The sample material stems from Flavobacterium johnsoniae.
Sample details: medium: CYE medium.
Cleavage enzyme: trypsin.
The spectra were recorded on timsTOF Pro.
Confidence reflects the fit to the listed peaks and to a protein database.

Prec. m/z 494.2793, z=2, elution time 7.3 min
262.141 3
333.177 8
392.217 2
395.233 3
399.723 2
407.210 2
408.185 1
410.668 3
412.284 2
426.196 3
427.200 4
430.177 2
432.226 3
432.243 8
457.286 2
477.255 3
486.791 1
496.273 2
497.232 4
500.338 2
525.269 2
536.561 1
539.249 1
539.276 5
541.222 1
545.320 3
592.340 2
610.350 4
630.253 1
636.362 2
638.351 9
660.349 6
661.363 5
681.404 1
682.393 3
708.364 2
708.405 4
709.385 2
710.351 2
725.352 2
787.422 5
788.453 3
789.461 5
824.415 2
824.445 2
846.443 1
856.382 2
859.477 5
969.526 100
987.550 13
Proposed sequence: QAKDIVADK (99%)
Elemental formula: C42H74N12O15 | Monoisotopic mass: 986.5397 Da | Bonds covered: 7 of 8 | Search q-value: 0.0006 | From protein: Small ribosomal subunit protein uS2 (rpsB, A5FJG9) | Protein's organism: Flavobacterium johnsoniae
Fragment matches: {"y2": 262.141, "y3": 333.177, "y4": 432.243, "y5": 545.320, "y6": 660.349, "y7": 788.453, "y8": 859.477, "b4-17": 426.196, "b5-17": 539.276, "b6-17": 638.351, "b7-18": 708.405, "b7-17": 709.385, "b8-17": 824.415}